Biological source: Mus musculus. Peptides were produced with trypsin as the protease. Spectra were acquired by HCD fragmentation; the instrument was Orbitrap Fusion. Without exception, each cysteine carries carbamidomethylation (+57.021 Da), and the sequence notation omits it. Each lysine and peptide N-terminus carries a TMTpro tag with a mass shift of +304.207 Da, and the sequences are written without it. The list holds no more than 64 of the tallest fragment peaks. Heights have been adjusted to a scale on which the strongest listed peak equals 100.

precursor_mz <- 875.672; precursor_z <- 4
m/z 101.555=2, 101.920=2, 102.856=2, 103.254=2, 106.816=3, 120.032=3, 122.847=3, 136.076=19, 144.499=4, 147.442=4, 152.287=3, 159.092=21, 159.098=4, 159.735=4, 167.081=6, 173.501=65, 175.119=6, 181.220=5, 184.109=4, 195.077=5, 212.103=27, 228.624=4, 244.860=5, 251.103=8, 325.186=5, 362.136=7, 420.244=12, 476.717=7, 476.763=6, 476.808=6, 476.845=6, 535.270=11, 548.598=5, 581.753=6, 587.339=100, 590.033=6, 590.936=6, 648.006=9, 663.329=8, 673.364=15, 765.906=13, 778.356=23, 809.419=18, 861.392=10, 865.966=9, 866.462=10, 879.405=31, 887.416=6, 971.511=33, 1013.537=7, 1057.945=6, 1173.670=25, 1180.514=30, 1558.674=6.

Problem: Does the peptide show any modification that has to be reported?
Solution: Yes (deamidation on N1).

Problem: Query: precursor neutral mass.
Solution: Using (m/z − 1.00728) × 4, the mass is 3498.659 Da.

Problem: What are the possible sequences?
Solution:
1. N(deam)DQDTWDYTNPNLSGQGDPGSNPNKR, almost certain

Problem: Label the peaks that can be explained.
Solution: 136.076 -> imm Y | 159.092 -> imm W | 175.119 -> y1 | 184.109 -> internal NP-CO | 212.103 -> internal NP | 325.186 -> internal PNL | 420.244 -> b1 | 535.270 -> b2 | 587.339 -> y8²⁺ | 648.006 -> y16³⁺ | 663.329 -> b3 | 673.364 -> y10²⁺ | 765.906 -> y12²⁺ | 778.356 -> b4 | 809.419 -> y13²⁺ | 861.392 -> b5-H2O | 865.966 -> y14²⁺ | 866.462 -> y14²⁺ M+1 | 879.405 -> b5 | 971.511 -> y16²⁺ | 1173.670 -> y8 | 1180.514 -> b7 | 1558.674 -> b10